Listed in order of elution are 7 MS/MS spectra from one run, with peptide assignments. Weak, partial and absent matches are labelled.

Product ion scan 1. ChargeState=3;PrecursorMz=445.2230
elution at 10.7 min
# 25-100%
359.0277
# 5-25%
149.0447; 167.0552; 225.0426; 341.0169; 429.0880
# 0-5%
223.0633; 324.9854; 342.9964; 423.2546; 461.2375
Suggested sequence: (tmt)-C(cam)ALETAM(ox)HR (low)
Fragment assignments:
ion	m/z
b2+	461.2375

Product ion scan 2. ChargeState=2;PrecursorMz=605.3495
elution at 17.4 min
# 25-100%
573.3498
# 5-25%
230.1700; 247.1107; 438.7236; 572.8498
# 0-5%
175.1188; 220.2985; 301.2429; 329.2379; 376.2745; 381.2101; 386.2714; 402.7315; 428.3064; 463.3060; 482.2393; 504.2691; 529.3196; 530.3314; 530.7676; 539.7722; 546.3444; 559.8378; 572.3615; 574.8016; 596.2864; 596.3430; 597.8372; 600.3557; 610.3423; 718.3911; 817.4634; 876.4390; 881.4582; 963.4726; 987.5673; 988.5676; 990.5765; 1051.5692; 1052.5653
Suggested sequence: (tmt)-VVGDM(ox)SK(tmt) (high)
Fragment assignments:
ion	m/z
y1+	376.2745
y2+	463.3060
y3+	610.3423
y6+	881.4582
b1+	329.2379
b2+	428.3064
b4+	600.3557
y3-CH4SO+	546.3444
y5-CH4SO+	718.3911
y6-CH4SO+	817.4634
a1+	301.2429
a4+	572.3615
parent-CH4SO++	573.3498
parent-H2O++	596.3430
whole tag	230.1700

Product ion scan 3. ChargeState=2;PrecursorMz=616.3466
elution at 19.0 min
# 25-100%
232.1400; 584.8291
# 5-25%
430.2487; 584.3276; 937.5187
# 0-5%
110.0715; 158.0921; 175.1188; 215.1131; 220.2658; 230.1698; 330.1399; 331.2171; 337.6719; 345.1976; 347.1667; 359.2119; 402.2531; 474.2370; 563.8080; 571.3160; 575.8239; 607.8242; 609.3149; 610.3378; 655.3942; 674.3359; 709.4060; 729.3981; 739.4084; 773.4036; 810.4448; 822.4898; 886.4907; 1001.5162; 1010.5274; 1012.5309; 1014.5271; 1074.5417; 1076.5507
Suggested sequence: (tmt)-DEIAAVQTR (high)
Fragment assignments:
ion	m/z
y1+	175.1188
b1+	345.1976
b2+	474.2370
b5+	729.3981
y1-NH3+	158.0921
b6-H2O+	810.4448
parent-NH3++	607.8242
whole tag	230.1698

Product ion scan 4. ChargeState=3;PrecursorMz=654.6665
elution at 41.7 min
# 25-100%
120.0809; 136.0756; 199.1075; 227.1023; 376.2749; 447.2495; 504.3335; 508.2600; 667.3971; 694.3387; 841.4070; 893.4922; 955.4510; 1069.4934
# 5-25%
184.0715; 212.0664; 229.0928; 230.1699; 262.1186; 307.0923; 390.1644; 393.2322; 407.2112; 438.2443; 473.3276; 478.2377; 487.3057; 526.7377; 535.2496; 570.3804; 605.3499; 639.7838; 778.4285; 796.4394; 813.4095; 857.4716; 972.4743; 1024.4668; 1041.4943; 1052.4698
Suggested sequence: (tmt)-YDWFNNPEYQK(tmt) (very high)
Fragment assignments:
ion	m/z
y1+	376.2749
y2+	504.3335
y3+	667.3971
y4+	796.4394
y5+	893.4922
y5++	447.2495
b1+	393.2322
b2+	508.2600
b3+	694.3387
b4+	841.4070
b5+	955.4510
b6+	1069.4934
y2-NH3+	487.3057
y4-H2O+	778.4285
y5-H2O++	438.2443
b6-NH3+	1052.4698
a4+	813.4095
a6+	1041.4943
int. PE-CO	199.1075
int. PE	227.1023
int. NN	229.0928
int. FN	262.1186
int. PEY	390.1644
Imm-F	120.0809
Imm-Y	136.0756
whole tag	230.1699

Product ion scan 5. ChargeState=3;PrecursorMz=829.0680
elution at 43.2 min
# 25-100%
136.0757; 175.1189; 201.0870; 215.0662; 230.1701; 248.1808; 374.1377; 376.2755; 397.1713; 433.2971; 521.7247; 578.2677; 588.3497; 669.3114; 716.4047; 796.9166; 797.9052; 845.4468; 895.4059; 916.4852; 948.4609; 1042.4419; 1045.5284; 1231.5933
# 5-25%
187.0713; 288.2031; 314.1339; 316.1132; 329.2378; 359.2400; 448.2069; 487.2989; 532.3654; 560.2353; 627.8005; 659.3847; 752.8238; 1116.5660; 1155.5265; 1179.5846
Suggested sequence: (tmt)-EM(ox)YPEM(ox)IVDAEAEGATQALR (very high)
Fragment assignments:
ion	m/z
y1+	175.1189
y2+	288.2031
y3+	359.2400
y4+	487.2989
y5+	588.3497
y6+	659.3847
y7+	716.4047
y8+	845.4468
y9+	916.4852
y10+	1045.5284
y11+	1116.5660
y12+	1231.5933
b3+	669.3114
b5+	895.4059
b6+	1042.4419
b7+	1155.5265
int. DA	187.0713
int. AE	201.0870
int. DAE	316.1132
int. PEM(ox)	374.1377
Imm-Y	136.0757
whole tag	230.1701

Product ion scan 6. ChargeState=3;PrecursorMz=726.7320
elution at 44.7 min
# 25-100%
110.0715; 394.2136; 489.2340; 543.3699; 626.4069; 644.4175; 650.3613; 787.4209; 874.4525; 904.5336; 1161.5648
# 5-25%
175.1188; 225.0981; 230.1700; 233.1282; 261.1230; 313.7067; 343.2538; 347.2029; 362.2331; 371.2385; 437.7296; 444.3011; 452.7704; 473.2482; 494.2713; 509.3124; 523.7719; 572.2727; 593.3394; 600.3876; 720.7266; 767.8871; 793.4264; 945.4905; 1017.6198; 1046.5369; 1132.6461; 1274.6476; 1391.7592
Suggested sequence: (tmt)-LTVTPYLDTASHGVFATR (very high)
Fragment assignments:
ion	m/z
y1+	175.1188
y3+	347.2029
y4+	494.2713
y5+	593.3394
y6+	650.3613
y7+	787.4209
y7++	394.2136
y8+	874.4525
y8++	437.7296
y9+	945.4905
y9++	473.2482
y10+	1046.5369
y10++	523.7719
y11+	1161.5648
y12+	1274.6476
y14++	767.8871
b1+	343.2538
b2+	444.3011
b3+	543.3699
b4+	644.4175
b6+	904.5336
b7+	1017.6198
b8+	1132.6461
b11+	1391.7592
b13++	793.4264
b4-H2O+	626.4069
parent-H2O+++	720.7266
int. SH	225.0981
int. PY-CO	233.1282
int. PY	261.1230
int. PYLD	489.2340
Imm-H	110.0715
whole tag	230.1700

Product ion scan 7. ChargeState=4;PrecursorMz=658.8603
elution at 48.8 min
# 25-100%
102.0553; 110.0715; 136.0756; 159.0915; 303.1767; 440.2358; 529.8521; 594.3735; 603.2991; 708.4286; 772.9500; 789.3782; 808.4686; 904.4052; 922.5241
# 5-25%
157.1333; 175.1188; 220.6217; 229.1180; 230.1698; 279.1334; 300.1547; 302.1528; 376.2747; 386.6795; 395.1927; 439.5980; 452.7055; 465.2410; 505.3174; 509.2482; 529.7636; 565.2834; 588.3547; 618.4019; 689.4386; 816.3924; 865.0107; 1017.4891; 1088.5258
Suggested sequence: (tmt)-ALSSLK(tmt)EEVEAIDWYHQR (very high)
Fragment assignments:
ion	m/z
y1+	175.1188
y2+	303.1767
y3+	440.2358
y3++	220.6217
y4+	603.2991
y4++	302.1528
y5+	789.3782
y5++	395.1927
y6+	904.4052
y6++	452.7055
y7+	1017.4891
y7++	509.2482
y8+	1088.5258
b4+	588.3547
b6++	529.8521
b7++	594.3735
b9++	708.4286
b10++	772.9500
b11++	808.4686
b12++	865.0107
b13++	922.5241
y5-NH3++	386.6795
int. EV	229.1180
int. VEA	300.1547
Imm-E	102.0553
Imm-H	110.0715
Imm-Y	136.0756
Imm-W	159.0915
whole tag	230.1698

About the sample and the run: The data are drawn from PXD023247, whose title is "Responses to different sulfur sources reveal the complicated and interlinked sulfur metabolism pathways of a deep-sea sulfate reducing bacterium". Organism of origin: Oceanidesulfovibrio marinus. Recorded for this sample: run type: fraction series; strain: CS1; material: cells. Peptides were generated by digestion with trypsin. Spectra were acquired by HCD fragmentation; the instrument was Q Exactive Plus.